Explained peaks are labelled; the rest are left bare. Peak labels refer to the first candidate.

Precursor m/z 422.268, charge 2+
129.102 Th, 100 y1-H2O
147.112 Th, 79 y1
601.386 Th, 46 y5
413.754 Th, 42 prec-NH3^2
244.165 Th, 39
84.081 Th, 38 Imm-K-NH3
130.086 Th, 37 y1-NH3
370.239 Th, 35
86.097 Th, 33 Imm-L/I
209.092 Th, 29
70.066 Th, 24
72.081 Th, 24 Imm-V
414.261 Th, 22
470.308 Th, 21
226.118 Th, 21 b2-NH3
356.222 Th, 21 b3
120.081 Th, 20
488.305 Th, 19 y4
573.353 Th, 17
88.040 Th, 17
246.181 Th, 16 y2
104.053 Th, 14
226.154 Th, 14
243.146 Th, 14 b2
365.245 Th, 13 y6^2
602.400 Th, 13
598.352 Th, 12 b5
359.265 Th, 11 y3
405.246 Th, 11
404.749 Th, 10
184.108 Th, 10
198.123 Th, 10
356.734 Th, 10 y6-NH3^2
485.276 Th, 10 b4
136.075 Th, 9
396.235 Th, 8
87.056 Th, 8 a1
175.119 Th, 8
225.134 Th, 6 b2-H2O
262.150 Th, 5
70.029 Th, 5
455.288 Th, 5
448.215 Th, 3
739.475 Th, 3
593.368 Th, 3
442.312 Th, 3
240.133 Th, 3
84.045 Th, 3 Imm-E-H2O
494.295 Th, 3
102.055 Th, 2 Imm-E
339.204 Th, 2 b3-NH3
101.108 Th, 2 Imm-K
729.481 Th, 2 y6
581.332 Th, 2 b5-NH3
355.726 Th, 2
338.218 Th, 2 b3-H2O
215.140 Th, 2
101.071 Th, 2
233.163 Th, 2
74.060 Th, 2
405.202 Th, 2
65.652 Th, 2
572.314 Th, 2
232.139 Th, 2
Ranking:
  NKIELVK	99%
Modifications: none | Share of listed intensity explained: 60% | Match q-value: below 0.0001

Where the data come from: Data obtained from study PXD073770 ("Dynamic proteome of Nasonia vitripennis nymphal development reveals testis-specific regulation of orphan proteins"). Sample species: Nasonia vitripennis. Digestion: trypsin. Instrument of acquisition: Q Exactive HF.